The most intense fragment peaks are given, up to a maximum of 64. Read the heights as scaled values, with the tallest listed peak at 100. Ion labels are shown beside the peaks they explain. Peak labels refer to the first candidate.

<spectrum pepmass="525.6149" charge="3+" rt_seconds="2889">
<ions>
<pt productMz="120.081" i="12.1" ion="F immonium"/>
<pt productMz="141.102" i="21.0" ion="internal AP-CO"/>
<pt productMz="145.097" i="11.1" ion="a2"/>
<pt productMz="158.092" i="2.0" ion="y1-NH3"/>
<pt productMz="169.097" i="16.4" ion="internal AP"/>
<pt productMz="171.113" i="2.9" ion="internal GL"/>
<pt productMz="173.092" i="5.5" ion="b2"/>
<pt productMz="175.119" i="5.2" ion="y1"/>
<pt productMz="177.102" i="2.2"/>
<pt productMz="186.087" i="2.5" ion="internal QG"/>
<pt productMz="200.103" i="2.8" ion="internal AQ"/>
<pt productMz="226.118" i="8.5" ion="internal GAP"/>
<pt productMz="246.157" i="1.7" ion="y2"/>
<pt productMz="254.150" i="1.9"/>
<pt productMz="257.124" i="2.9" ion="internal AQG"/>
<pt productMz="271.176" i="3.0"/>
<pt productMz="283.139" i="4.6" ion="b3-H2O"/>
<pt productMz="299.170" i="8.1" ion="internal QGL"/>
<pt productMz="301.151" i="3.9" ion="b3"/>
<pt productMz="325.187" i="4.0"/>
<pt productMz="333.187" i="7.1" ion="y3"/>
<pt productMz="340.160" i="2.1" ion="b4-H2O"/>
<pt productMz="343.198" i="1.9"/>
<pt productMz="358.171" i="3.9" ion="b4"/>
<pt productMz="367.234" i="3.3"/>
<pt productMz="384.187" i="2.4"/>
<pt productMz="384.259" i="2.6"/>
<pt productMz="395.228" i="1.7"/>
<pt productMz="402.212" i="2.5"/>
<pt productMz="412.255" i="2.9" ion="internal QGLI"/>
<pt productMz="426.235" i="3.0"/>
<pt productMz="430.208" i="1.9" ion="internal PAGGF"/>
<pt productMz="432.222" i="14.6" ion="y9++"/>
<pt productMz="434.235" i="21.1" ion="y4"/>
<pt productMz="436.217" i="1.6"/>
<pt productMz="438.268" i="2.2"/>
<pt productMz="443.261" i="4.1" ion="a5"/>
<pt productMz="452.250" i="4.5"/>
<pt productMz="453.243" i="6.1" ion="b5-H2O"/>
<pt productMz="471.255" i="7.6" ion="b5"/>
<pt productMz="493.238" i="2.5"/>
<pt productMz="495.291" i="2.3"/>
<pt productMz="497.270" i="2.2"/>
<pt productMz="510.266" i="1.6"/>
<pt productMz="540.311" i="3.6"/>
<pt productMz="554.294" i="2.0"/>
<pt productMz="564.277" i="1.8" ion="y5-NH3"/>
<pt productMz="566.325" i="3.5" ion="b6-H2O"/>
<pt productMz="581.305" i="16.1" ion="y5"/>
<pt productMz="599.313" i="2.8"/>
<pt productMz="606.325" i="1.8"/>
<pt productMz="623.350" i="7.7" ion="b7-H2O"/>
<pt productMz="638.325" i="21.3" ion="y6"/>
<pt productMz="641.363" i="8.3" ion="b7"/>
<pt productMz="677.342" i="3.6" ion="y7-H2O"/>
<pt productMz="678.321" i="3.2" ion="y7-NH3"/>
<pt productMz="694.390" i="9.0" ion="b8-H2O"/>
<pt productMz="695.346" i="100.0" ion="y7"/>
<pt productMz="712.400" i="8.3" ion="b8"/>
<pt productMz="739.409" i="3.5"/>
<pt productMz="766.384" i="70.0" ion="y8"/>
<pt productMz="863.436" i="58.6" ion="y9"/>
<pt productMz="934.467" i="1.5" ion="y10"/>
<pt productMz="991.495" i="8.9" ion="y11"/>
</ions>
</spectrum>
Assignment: TAQGLIGAPAGGFTSAR
P(correct): 0.99
PTMs: none | Molecular formula: C68H111N21O22 | Precursor error: +1.0 ppm | Bonds covered: 15 of 16 | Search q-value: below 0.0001 | Species: Sordaria macrospora

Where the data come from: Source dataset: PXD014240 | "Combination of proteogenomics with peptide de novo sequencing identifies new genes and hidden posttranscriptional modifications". The sample was taken from Sordaria macrospora. Experimental condition: strain: R19027 (wild type); genotype: wild type; genome: PRJNA391581; material: mycelium; time: 7 days; medium: BMM liquid medium; method: trypsin digestion, pH 8. Protein digestion was performed with trypsin.